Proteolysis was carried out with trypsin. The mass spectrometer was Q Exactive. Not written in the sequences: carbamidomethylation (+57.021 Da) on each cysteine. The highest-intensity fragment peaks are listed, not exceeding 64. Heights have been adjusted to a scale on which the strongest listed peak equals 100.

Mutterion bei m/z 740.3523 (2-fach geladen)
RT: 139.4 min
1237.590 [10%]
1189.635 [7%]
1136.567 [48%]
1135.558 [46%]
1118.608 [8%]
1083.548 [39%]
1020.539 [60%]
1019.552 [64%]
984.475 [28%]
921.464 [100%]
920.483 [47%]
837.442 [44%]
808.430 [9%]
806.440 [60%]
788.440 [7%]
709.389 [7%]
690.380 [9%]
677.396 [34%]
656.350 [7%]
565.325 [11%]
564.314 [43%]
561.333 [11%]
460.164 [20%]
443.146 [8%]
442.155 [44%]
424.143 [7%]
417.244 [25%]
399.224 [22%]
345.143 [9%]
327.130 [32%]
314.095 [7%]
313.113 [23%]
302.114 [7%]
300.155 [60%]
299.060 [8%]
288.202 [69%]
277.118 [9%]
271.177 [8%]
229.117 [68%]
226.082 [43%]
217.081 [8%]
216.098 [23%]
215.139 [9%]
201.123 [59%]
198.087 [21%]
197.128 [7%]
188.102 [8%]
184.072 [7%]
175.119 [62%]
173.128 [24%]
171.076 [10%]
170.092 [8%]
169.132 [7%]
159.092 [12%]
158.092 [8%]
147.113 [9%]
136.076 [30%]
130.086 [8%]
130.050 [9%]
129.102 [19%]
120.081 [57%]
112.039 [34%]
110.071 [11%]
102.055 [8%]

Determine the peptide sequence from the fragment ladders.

At charge 2+, a precursor m/z of 740.3523 gives a neutral mass of 1478.690 Da.

With water plus a proton (19.018) as the starting point, the y ladder from the C-terminus reads:
y1 175.119: +156.101 = R
y2 288.202: +113.083 = L/I
y3 417.244: +129.042 = E
y4 564.314: +147.070 = F
y5 677.396: +113.082 = L/I
y6 806.440: +129.044 = E
y7 921.464: +115.024 = D
y8 1020.539: +99.075 = V
y9 1135.558: +115.019 = D
Mass difference, last y ion to MH+: 344.14 = an open gap

Reading the b ions from the N-terminus, with a proton (1.007) as the start:
b1 130.050: +129.043 = tentatively E
b3 345.143: +215.093 = a gap (could be N + T, or Q + S, in either order)
b4 460.164: +115.021 = D

Putting the steps together: <129.043><215.093>DVDELFELR. This is not a full sequence. Each L may be isoleucine.

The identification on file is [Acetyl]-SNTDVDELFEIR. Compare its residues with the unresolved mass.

- [Acetyl]-S: calculated 129.043, observed 129.043
- NT: calculated 215.091, observed 215.093
Its calculated mass is 1478.689 Da, and the precursor gives 1478.690.

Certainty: 99%
Assignments:
- 921.46: y7
- 288.20: y2
- 175.12: y1
- 806.44: y6
- 1020.54: y8
- 120.08: immonium F
- 1136.57: y9 isotope
- 1135.56: y9
- 442.16: b4-H2O
- 226.08: b2-H2O
- 564.31: y4
- 677.40: y5
- 327.13: b3-H2O
- 417.24: y3
- 216.10: a2
- 460.16: b4
- 345.14: b3
- 130.05: b1
- 277.12: internal FE
- 271.18: y2-NH3
- 102.06: a1
- 443.15: b4-NH3
- 158.09: y1-NH3
- 217.08: internal TD